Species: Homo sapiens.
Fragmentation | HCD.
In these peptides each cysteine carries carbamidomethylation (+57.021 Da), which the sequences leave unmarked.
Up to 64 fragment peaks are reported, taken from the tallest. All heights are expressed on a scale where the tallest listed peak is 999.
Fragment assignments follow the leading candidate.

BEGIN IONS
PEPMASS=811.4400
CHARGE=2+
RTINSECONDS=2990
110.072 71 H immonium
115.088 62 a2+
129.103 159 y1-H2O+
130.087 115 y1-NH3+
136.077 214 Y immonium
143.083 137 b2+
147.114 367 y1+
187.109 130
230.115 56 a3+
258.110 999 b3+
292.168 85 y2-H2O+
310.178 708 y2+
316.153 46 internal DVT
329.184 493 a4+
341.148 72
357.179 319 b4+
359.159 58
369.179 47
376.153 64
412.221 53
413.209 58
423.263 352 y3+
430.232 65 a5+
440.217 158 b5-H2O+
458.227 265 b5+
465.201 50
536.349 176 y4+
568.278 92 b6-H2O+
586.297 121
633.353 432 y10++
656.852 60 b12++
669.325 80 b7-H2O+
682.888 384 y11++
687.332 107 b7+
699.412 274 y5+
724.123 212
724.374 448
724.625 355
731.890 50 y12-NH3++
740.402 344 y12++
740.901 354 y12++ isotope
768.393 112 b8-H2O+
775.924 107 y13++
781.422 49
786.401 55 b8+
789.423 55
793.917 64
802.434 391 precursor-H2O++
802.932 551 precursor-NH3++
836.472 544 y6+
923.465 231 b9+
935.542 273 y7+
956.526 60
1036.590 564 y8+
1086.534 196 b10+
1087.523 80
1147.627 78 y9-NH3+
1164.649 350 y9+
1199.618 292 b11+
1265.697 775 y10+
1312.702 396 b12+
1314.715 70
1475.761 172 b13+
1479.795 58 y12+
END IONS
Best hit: AADVTQTVHYLLYK (confidence 0.99)
Modified residues: none | Theoretical neutral mass: 1620.8512 Da | Precursor mass error: +8.8 ppm | Cleavages seen: 13 of 13 | From protein: Dual specificity calcium/calmodulin-dependent 3',5'-cyclic nucleotide phosphodiesterase 1C (PDE1C, Q14123) | Protein's organism: Homo sapiens | Precursor neutral mass: 1620.865 Da